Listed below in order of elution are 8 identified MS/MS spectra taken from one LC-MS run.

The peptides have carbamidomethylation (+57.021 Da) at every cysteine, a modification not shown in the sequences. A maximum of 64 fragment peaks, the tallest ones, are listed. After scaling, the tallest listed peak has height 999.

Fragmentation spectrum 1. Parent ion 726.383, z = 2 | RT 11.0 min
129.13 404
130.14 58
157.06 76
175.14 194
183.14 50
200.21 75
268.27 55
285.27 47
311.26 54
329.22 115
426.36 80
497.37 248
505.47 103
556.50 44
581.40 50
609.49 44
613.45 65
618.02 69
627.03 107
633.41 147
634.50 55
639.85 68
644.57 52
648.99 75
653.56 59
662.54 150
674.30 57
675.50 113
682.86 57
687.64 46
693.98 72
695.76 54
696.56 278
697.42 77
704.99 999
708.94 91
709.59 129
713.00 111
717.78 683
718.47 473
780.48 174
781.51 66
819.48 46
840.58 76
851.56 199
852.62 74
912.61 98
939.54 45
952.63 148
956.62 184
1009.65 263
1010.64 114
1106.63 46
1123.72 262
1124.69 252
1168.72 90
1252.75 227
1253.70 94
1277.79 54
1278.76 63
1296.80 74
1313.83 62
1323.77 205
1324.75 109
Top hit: KAENGTAFQTTKR - very strong, 99%
Precursor neutral mass: 1450.751 Da
Fragment assignments: {"175.14": "y1", "183.14": "b2-NH3", "200.21": "b2", "285.27": "y2-H2O", "311.26": "b3-H2O", "329.22": "b3", "426.36": "b4-NH3 or y7^2", "505.47": "y4 or y9^2", "627.03": "y11^2", "633.41": "y5", "634.50": "y5 13C", "662.54": "y12^2", "717.78": "prec-H2O^2", "780.48": "y6", "781.51": "y6 13C", "819.48": "b8", "851.56": "y7", "852.62": "y7 13C", "952.63": "y8", "1009.65": "y9", "1010.64": "y9 13C", "1106.63": "y10-NH3", "1123.72": "y10", "1252.75": "y11", "1253.70": "y11 13C", "1277.79": "b12", "1323.77": "y12", "1324.75": "y12 13C"}

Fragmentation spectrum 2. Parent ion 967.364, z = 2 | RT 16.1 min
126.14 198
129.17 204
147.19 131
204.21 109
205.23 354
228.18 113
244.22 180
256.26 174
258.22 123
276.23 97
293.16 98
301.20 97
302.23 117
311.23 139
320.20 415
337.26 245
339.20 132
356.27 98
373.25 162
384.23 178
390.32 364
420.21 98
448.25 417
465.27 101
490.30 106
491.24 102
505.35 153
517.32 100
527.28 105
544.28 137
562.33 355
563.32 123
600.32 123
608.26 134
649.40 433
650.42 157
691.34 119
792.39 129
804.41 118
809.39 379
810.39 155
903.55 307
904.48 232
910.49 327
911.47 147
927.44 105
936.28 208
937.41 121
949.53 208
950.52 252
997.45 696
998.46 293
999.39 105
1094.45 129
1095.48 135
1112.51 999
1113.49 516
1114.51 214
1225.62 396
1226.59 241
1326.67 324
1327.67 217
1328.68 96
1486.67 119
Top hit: M(+15.99)GDQCTIDSTCSGDNEK - very strong, 99%
Precursor neutral mass: 1932.713 Da
Fragment assignments: {"129.17": "y1-H2O", "147.19": "y1", "205.23": "b2", "258.22": "y2-H2O", "276.23": "y2", "302.23": "b3-H2O", "320.20": "b3", "373.25": "y3-NH3", "390.32": "y3", "420.21": "a4", "448.25": "b4", "505.35": "y4", "544.28": "y5-H2O", "562.33": "y5", "563.32": "y5 13C", "608.26": "b5", "649.40": "y6", "650.42": "y6 13C", "691.34": "b6-H2O", "792.39": "y7-NH3", "804.41": "b7-H2O", "809.39": "y7", "810.39": "y7 13C", "910.49": "y8", "911.47": "y8 13C", "997.45": "y9", "998.46": "y9 13C", "1095.48": "y10-NH3", "1112.51": "y10", "1113.49": "y10 13C", "1225.62": "y11", "1226.59": "y11 13C", "1326.67": "y12", "1327.67": "y12 13C", "1486.67": "y13"}

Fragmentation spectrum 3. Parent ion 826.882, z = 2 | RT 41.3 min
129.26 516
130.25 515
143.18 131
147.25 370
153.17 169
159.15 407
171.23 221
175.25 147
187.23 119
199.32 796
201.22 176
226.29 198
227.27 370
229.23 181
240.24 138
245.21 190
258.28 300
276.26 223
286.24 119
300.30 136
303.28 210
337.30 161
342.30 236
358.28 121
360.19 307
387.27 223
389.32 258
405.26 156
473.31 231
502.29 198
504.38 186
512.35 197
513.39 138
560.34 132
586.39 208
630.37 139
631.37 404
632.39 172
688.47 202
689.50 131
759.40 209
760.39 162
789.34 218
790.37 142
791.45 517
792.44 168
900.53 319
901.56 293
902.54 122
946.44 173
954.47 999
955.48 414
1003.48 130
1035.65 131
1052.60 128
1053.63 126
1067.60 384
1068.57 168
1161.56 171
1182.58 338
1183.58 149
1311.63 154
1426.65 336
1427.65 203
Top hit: LIDEDIYCAQEGAR - very strong, 99%
Precursor neutral mass: 1651.749 Da
Fragment assignments: {"175.25": "y1", "199.32": "a2", "227.27": "b2", "229.23": "y2-NH3", "286.24": "y3-NH3", "303.28": "y3", "342.30": "b3", "560.34": "y5", "586.39": "b5", "631.37": "y6", "632.39": "y6 13C", "791.45": "y7", "792.44": "y7 13C", "954.47": "y8", "955.48": "y8 13C", "1067.60": "y9", "1068.57": "y9 13C", "1182.58": "y10", "1183.58": "y10 13C", "1311.63": "y11", "1426.65": "y12", "1427.65": "y12 13C"}

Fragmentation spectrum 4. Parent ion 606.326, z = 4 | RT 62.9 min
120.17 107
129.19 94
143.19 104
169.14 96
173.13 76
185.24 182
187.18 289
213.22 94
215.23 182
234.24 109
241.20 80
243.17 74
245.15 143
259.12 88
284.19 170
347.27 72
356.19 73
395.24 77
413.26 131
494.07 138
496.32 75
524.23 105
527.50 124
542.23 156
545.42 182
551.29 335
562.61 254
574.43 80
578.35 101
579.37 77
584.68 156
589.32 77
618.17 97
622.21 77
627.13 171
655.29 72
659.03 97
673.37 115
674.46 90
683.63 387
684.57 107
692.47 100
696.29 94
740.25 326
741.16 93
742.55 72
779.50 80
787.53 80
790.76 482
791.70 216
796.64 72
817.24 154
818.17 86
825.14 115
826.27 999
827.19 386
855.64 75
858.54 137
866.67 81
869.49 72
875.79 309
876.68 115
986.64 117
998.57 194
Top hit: EGDEELVATLLEHKANVNLLSK - very strong, 99%
Precursor neutral mass: 2421.275 Da
Fragment assignments: {"129.19": "y1-H2O", "169.14": "b2-H2O", "187.18": "b2", "234.24": "y2", "284.19": "b3-H2O", "347.27": "y3", "494.07": "y9^2 or y13^3", "527.50": "y14^3", "542.23": "b5-H2O", "551.29": "y15^3", "562.61": "y10^2", "574.43": "y5", "627.13": "y11^2", "673.37": "y6 or b6", "683.63": "y12^2", "740.25": "y13^2", "787.53": "y7", "790.76": "y14^2", "826.27": "y15^2", "858.54": "y8", "866.67": "b16-H2O^2 or y16-H2O^2", "875.79": "y16^2 or b16^2", "986.64": "y9"}

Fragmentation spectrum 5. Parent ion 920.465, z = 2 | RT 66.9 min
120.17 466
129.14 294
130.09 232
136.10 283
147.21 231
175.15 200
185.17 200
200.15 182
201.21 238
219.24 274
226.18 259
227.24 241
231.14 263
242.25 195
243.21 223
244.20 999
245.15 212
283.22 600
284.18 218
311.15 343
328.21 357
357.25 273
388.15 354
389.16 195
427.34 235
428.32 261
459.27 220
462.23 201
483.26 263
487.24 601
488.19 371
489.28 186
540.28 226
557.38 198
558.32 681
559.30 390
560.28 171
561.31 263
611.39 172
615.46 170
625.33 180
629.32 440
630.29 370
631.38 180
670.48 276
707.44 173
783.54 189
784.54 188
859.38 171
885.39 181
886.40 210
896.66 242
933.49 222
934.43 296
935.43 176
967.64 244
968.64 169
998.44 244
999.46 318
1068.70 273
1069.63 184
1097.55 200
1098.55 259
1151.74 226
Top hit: M(+15.99)YGDAAM(+15.99)TALILEALPK - very strong, 99%
Precursor neutral mass: 1838.915 Da
Fragment assignments: {"120.17": "a1", "129.14": "y1-H2O", "136.10": "imm Y", "147.21": "y1", "226.18": "y2-H2O", "244.20": "y2", "283.22": "a2", "311.15": "b2", "357.25": "y3", "428.32": "y4", "483.26": "b4", "557.38": "y5", "625.33": "b6", "670.48": "y6", "783.54": "y7", "896.66": "y8", "967.64": "y9", "968.64": "y9 13C", "1068.70": "y10", "1069.63": "y10 13C"}

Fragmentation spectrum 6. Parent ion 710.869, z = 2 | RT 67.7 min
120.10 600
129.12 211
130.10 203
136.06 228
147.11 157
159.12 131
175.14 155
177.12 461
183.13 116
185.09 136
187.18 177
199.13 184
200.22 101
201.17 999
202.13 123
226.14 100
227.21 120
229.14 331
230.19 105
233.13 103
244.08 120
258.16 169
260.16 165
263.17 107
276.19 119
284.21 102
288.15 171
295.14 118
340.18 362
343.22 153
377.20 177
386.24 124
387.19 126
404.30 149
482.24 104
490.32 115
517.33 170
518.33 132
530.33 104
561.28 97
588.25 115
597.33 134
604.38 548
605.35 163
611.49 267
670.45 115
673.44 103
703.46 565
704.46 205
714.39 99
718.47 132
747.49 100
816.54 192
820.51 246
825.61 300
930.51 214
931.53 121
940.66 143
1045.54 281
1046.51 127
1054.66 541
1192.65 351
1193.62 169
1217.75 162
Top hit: DIFDNLVSLQEK - very strong, 99%
Precursor neutral mass: 1419.723 Da
Fragment assignments: {"120.10": "imm F", "129.12": "y1-H2O", "147.11": "y1", "201.17": "a2", "229.14": "b2", "258.16": "y2-H2O", "276.19": "y2", "386.24": "y3-H2O", "387.19": "y3-NH3", "404.30": "y3", "517.33": "y4", "588.25": "b5-NH3", "604.38": "y5", "703.46": "y6", "704.46": "y6 13C", "718.47": "b6", "816.54": "y7", "930.51": "y8", "931.53": "y8 13C", "1045.54": "y9", "1046.51": "y9 13C", "1192.65": "y10", "1193.62": "y10 13C"}

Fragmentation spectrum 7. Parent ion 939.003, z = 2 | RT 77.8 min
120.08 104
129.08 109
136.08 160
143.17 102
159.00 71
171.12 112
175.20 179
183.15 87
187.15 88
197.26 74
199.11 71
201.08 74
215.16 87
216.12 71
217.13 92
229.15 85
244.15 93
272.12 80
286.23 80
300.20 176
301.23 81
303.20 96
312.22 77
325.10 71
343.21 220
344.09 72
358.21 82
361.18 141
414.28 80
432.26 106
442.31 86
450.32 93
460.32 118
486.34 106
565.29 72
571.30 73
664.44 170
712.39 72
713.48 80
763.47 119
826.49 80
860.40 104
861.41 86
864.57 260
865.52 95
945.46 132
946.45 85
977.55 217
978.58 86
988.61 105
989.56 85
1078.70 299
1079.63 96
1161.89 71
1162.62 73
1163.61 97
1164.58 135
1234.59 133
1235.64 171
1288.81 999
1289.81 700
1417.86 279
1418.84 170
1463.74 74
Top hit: DTSGVEPLTLTVTIFGAR - very strong, 99%
Precursor neutral mass: 1875.991 Da
Fragment assignments: {"120.08": "imm F", "175.20": "y1", "199.11": "b2-H2O", "217.13": "b2", "229.15": "y2-NH3", "286.23": "y3-NH3 or b3-H2O", "303.20": "y3", "343.21": "b4-H2O", "361.18": "b4", "432.26": "a5 or y4-H2O", "442.31": "b5-H2O", "450.32": "y4", "460.32": "b5", "571.30": "b6-H2O", "664.44": "y6", "763.47": "y7", "864.57": "y8", "865.52": "y8 13C", "977.55": "y9", "978.58": "y9 13C", "1078.70": "y10", "1079.63": "y10 13C", "1288.81": "y12", "1289.81": "y12 13C", "1417.86": "y13", "1418.84": "y13 13C"}

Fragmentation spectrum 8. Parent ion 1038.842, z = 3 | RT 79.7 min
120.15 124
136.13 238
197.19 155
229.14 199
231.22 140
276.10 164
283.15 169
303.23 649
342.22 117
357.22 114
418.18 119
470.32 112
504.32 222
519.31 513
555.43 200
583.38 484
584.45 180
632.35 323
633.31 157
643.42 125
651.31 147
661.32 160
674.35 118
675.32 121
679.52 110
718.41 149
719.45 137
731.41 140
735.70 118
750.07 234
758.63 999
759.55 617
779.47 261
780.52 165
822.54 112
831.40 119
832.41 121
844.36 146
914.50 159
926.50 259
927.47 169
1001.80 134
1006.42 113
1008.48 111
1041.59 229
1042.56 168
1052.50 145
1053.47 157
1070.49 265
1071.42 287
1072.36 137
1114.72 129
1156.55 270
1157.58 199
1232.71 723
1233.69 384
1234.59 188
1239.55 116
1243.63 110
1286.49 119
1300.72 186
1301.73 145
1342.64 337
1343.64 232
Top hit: KVELLPFSSLEGITEEGEDDFFITDQR - very strong, 99%
Precursor neutral mass: 3113.504 Da
Fragment assignments: {"120.15": "imm F", "303.23": "y2", "357.22": "b3", "418.18": "y3", "470.32": "b4", "519.31": "y4", "555.43": "a5", "583.38": "b5", "584.45": "b5 13C", "632.35": "y5", "633.31": "y5 13C", "643.42": "y10^2", "779.47": "y6", "780.52": "y6 13C", "822.54": "b15^2", "914.50": "b8", "926.50": "y7", "927.47": "y7 13C", "1041.59": "y8", "1042.56": "y8 13C", "1114.72": "b10", "1156.55": "y9", "1157.58": "y9 13C", "1243.63": "b11", "1300.72": "b12", "1301.73": "b12 13C", "1342.64": "y11", "1343.64": "y11 13C"}

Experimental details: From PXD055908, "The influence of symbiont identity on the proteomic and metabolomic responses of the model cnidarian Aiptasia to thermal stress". In terms of species, the sample is from Exaiptasia diaphana. Sample conditions: material: host tissue fraction (symbionts removed). Cleavage enzyme: trypsin. Note that the data were acquired on Orbitrap Fusion Lumos with HCD fragmentation. The fragment scans are low resolution (about ±0.5 m/z).